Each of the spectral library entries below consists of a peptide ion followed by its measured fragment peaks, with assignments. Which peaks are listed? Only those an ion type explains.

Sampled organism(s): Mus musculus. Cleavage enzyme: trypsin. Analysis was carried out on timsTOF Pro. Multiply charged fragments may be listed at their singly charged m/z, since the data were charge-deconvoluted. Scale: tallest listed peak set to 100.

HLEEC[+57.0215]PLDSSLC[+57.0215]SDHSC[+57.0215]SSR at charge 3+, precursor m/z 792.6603
BEGIN PEAKS
2375.963/100.0 parent
2125.832/6.8 y_18
1707.713/6.5 y_15
1095.392/6.5 y_9
669.269/5.1 b_5
848.333/3.7 y_7
596.251/3.5 y_5
1150.482/3.1 b_10-H2O
509.212/2.6 y_4
251.150/2.4 b_2
362.179/2.2 b_3-H2O
934.374/1.6 b_16^2
459.176/1.4 y_8-H2O^2
2238.897/1.3 y_19
380.192/1.2 b_3
1014.389/1.1 b_17^2
604.752/1.1 y_10^2
326.126/1.1 b_5-H2O^2
492.182/1.1 y_4-NH3
935.361/1.1 y_8
1054.394/1.1 y_18-H2O^2
648.265/1.0 y_11^2
END PEAKS
Certainty: 0.99

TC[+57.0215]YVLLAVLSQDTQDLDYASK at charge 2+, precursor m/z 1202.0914
BEGIN PEAKS
821.419/100.0 b_7
750.384/61.3 b_6
637.298/43.9 b_5
1155.495/36.9 y_10
1033.581/33.5 b_9
920.485/32.0 b_8
803.406/23.1 b_7-H2O
1040.503/22.3 y_9
1370.609/21.5 y_12
1483.706/18.1 y_13
1283.571/14.9 y_11
262.087/12.5 b_2
583.274/11.0 y_5
END PEAKS
Certainty: 0.99

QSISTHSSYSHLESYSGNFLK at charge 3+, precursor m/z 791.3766
BEGIN PEAKS
2372.116/100.0 parent
2043.939/26.4 y_18
1044.499/14.6 y_9
2157.026/14.3 y_19
1855.865/13.5 y_16
2244.056/11.8 y_20
915.457/11.4 y_8
1215.537/9.9 b_11
1718.804/8.6 y_15
1311.602/8.4 b_12-NH3
1440.645/8.2 b_13-NH3
1956.915/8.0 y_17
1947.837/7.7 b_18-H2O
1328.621/7.2 b_12
1965.858/6.9 b_18
1157.586/6.6 y_10
1294.641/6.5 y_11
828.423/6.3 y_7
2226.016/5.2 b_20
1526.678/5.1 b_14-H2O
2095.903/4.9 b_19-NH3
1187.544/4.6 a_11
665.359/4.3 y_6
2112.924/3.8 b_19
1381.675/3.4 y_12
1631.769/3.1 y_14
1061.458/2.7 b_10-NH3
1060.466/2.7 b_10-H2O
1689.746/2.4 b_15-H2O
637.298/2.4 b_6-NH3
729.336/2.4 b_13^2
407.264/2.3 y_3
1078.476/2.2 b_10
1938.891/2.2 y_17-H2O
578.327/2.1 y_5
499.249/1.7 b_5-H2O
654.319/1.7 b_6
311.167/1.7 b_3-H2O
724.332/1.6 b_7-NH3
1026.490/1.6 y_9-H2O
2208.993/1.5 b_20-NH3
1851.828/1.5 b_17
1833.800/1.5 b_17-H2O
1776.787/1.4 b_16-H2O
END PEAKS
Certainty: 0.99